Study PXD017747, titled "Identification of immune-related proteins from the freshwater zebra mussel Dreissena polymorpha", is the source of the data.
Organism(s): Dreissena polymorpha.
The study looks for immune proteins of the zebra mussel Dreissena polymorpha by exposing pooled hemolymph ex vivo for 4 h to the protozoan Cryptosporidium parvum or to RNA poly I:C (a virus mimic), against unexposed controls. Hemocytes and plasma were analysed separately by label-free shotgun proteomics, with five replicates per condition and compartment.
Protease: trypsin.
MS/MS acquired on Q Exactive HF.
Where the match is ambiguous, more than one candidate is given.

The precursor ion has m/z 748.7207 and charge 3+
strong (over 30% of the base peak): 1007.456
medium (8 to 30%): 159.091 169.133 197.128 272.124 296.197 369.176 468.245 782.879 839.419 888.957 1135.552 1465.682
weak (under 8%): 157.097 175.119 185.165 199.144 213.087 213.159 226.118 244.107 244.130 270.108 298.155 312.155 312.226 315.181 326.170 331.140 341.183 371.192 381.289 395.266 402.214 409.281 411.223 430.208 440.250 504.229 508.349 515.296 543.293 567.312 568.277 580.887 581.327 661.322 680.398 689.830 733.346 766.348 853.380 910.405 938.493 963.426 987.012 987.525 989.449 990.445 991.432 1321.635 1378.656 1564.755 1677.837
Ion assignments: y1 +R at 175.119 | y7 at 766.348 | y8 +S at 853.380 | y9 +G at 910.405 | y10 +P at 1007.456 | y10 2+ at 504.229 | y11 +K at 1135.552 | y11 2+ at 568.277 | y12 +W at 1321.635 | y12 2+ at 661.322 | y13 +G at 1378.656 | y13 2+ at 689.830 | y14 +S at 1465.682 | y14 2+ at 733.346 | y15 +V at 1564.755 | y15 2+ at 782.879 | y16 +I at 1677.837 | y16 2+ at 839.419 | y17 2+ +V at 888.957 | y18 2+ +V at 938.493 | y19 2+ +P at 987.012 | b2 +VG at 157.097 | b3 +D at 272.124 | b4 +P at 369.176 | b5 +V at 468.245 | b6 +V at 567.312 | b7 +I at 680.398 | y10-H2O at 989.449 | a3 at 244.130 | a4 at 341.183 | a5 at 440.250 | internal PV-CO at 169.133 | internal VI-CO at 185.165 | internal PV at 197.128 | internal VV at 199.144 | internal DP at 213.087 | internal VI at 213.159 | internal GW at 244.107 | internal GDP at 270.108 | internal PVV at 296.197 | internal DPV at 312.155 | internal VVI at 312.226 | internal WK at 315.181 | internal SGW at 331.140 | internal PVVI at 409.281 | internal DPVV at 411.223 | internal VSGW at 430.208 | internal PVVIV at 508.349 | imm. W at 159.091
Rank 1: VGDPVVIVSGWKPGSGSTNTMR (0.99)
Formula: C97H158N28O31S | Matched intensity: 89% | Source protein: Pyruvate kinase (DPMN_181123, A0A9D4I507) | Organism: Dreissena polymorpha | Neutral mass: 2243.140 Da